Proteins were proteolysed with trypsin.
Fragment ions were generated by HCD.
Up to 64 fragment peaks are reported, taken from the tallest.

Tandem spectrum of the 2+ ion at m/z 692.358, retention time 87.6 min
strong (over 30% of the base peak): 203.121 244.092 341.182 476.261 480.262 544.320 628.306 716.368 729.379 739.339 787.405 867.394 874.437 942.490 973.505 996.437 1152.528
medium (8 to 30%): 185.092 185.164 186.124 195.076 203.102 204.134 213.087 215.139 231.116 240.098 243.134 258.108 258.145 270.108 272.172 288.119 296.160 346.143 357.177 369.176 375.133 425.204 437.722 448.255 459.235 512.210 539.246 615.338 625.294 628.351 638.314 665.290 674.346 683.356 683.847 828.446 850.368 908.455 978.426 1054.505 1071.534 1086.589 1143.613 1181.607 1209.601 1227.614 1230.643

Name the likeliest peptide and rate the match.
#1 [-17.0265]-QALENVNRPGFR | almost certain

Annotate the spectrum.
y4	476.261
y8++	480.262
y6-NH3	729.379
y8-NH3	942.490
b8	908.455
b3	296.160
prec-NH3++	683.847
int. LEN	357.177
y7-NH3	828.446
a11	1181.607
prec-H2O++	683.356
b11	1209.601
y9-NH3	1071.534
b6	638.314
b5	539.246
y4-NH3	459.235
b4	425.204
y5-NH3	615.338

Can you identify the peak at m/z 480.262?
The peak at m/z 480.262 is assigned to y8++, which represents the last 8 residues (NVNRPGFR), charge 2+.

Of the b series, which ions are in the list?
b3, b4, b5, b6, b8 and b11.

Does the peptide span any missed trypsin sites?
No.